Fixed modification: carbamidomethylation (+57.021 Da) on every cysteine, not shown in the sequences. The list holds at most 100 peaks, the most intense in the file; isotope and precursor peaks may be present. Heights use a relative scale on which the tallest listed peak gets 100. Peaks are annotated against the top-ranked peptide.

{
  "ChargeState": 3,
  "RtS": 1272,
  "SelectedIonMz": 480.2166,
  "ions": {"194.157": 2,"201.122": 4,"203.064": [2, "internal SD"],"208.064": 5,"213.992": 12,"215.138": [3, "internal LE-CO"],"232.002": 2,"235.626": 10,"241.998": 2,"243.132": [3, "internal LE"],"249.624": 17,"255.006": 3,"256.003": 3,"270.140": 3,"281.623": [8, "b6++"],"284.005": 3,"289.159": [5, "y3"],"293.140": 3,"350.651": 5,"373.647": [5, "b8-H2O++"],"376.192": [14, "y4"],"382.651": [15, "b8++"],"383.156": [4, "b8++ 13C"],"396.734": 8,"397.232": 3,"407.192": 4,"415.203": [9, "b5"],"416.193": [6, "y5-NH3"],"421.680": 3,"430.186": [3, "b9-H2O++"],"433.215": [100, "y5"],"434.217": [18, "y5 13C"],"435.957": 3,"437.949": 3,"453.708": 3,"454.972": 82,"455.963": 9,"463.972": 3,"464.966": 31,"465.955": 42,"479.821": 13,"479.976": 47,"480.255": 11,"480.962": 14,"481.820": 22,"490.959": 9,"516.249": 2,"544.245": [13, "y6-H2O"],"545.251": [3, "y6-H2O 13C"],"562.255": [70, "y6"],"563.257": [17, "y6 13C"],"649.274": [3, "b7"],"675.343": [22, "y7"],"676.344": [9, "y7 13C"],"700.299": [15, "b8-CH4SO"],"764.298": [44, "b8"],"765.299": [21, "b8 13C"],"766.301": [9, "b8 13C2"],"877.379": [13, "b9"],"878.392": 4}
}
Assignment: GRGSGM[Oxidation]SDLEGSGGR (secure)
Mods: oxidation on M6; Taxon: Homo sapiens; Neutral mass: 1437.628 Da; Order not fixed by the main ion series: G1-G5, G13-R15

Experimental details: The biological source of the sample is Homo sapiens. Digestion was done with trypsin. The fragmentation method was HCD.